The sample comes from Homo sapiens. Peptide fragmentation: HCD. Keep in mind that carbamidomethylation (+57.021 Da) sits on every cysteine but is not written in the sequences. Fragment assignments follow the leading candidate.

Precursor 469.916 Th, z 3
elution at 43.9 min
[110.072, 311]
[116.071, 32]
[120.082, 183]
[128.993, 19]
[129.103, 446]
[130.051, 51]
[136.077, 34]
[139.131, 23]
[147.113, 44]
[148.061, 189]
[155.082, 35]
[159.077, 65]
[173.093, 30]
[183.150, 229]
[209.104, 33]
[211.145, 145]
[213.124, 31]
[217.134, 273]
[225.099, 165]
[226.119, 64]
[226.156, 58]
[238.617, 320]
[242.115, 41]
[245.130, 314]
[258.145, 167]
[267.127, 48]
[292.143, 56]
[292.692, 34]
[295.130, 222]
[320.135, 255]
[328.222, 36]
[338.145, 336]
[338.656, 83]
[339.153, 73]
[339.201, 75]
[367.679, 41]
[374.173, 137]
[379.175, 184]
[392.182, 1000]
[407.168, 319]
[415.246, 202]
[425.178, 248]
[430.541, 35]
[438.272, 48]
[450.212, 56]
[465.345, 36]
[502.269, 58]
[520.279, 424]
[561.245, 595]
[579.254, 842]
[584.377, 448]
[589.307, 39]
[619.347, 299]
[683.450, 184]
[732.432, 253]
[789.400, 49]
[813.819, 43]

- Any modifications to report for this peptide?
  No.

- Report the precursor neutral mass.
  From (m/z − 1.00728) × 3 we get 1406.726 Da.

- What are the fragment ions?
  immonium H = 110.07 | immonium F = 120.08 | y1-H2O = 130.05 | y1 = 148.06 | int. PG = 155.08 | a2 = 173.09 | int. PL-CO = 183.15 | int. AH = 209.10 | int. PL = 211.15 | int. PF-CO = 217.13 | int. HS = 225.10 | int. KP = 226.16 | int. SPG = 242.12 | int. PF = 245.13 | y2 = 295.13 | b3-H2O = 320.14 | b3 = 338.15 | b7++ = 338.66 | y3-H2O = 374.17 | int. HSPG = 379.18 | y3 = 392.18 | b4-H2O = 407.17 | y7++ = 415.25 | b4 = 425.18 | y4-H2O = 502.27 | y4 = 520.28 | b6-H2O = 561.25 | b6 = 579.25 | y5 = 619.35 | y6 = 732.43

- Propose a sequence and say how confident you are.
  EAHSPGPLVKPFE
Confidence in the match: firm
Not ruled out: -

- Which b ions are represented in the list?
  b3, b4, b6 and b7.